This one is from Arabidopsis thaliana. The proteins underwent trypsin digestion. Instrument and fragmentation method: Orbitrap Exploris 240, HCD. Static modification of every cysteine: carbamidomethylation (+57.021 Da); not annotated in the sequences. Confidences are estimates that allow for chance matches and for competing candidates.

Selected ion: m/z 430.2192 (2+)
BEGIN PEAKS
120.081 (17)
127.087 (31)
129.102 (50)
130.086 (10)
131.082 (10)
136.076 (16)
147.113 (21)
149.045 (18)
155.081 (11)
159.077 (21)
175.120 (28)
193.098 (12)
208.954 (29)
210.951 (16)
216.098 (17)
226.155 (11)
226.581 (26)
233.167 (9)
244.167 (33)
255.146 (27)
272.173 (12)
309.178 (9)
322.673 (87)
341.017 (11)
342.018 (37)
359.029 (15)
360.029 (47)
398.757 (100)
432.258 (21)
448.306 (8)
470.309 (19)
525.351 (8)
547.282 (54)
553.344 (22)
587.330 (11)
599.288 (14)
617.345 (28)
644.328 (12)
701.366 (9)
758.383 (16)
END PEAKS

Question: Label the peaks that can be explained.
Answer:
| m/z | ion |
|---|---|
| 175.120 | y1 +R |
| 432.258 | y4 +GSI |
| 547.282 | y5 +N(deam) |
| 322.673 | y6++ +P |
| 701.366 | y7 +G |
| 758.383 | y8 +G |
| 159.077 | b2 +TG |
| 216.098 | b3 +G |
| 131.082 | a2 |

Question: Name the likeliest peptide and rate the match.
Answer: TGGPN(deam)GSIR - 98%

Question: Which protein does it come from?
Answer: L-ascorbate peroxidase 3 (APX3, Q42564), residues 51 to 59; the same sequence is also encoded elsewhere (other genes: 1).